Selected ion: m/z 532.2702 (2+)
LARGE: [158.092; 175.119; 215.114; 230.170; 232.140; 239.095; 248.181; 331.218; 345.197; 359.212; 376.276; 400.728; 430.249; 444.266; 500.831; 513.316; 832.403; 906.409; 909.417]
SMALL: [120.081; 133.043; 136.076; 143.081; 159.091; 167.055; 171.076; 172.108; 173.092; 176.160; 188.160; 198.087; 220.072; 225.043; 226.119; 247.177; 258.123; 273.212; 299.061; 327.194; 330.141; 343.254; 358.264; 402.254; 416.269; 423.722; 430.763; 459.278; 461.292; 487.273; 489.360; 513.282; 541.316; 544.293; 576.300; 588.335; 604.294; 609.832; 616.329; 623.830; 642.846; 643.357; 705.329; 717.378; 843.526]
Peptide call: (tmt)-EAWTDGR (confidence 99%)
Modified residues: a TMT 6/10/11-plex tag on the N-terminus
Molecular formula: C43[13C]4H71N12[15N]O15
Precursor mass error: -3.6 ppm
Intensity explained: 45%
Source protein: GRB2-associated-binding protein 1 (GAB1, Q13480)
Location: 675-681
Taxon: Homo sapiens
Measured neutral mass: 1062.526 Da
Stretches of unproven order: none
Peak labels: 158.092 [y1-NH3], 159.091 [immonium W], 175.119 [y1], 215.114 [y2-NH3], 230.170 [intact tag], 232.140 [y2], 330.141 [y3-NH3], 331.218 [a1], 359.212 [b1], 402.254 [a2], 430.249 [b2], 588.335 [a3], 616.329 [b3], 705.329 [y6], 717.378 [b4], 832.403 [b5]

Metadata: Sample from Homo sapiens. Experimental condition: material: lung tissue; clinical group: never-smoker lung adenocarcinoma without EGFR or ALK alteration; extract: tryptic peptides, high-pH reversed-phase fraction, global proteome; fraction: 19. Proteins were cut into peptides with trypsin. Which instrument and fragmentation? Q Exactive and HCD.